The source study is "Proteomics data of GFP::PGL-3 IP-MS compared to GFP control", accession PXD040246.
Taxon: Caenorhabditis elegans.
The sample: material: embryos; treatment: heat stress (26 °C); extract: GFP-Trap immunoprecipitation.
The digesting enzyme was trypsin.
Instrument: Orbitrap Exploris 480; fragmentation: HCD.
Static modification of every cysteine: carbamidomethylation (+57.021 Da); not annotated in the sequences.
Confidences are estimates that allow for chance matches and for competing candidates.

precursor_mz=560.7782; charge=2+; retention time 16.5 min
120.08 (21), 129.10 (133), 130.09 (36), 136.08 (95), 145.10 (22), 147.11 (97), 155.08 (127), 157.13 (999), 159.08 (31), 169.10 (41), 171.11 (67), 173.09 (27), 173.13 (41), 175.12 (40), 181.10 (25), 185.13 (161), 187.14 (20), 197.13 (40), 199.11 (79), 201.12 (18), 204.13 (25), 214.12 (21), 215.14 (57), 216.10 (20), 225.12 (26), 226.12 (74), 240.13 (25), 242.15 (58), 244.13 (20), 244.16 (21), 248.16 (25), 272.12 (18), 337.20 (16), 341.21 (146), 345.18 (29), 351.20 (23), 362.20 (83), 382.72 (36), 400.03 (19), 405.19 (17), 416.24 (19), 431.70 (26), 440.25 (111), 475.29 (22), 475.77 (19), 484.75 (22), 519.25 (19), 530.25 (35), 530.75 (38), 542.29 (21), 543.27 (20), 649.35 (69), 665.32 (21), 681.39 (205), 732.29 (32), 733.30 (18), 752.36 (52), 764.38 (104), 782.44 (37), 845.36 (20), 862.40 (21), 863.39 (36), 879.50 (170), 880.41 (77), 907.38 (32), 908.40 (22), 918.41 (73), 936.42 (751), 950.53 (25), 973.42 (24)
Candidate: AIGDDSSLNTK
Confidence: 0.99
Elemental formula: C45H77N13O20 | Explained intensity: 54% | Source protein: RRM domain-containing protein (rbm-25, H2L2D0) | Location: 523-533 | Precursor neutral mass: 1119.542 Da
Annotation:
147.11: y1
248.16: y2
362.20: y3
475.29: y4
649.35: y6
764.38: y7
936.42: y9
185.13: b2
242.15: b3
129.10: y1-H2O
130.09: y1-NH3
345.18: y3-NH3
918.41: y9-H2O
157.13: a2
171.11: IG internal
216.10: NT internal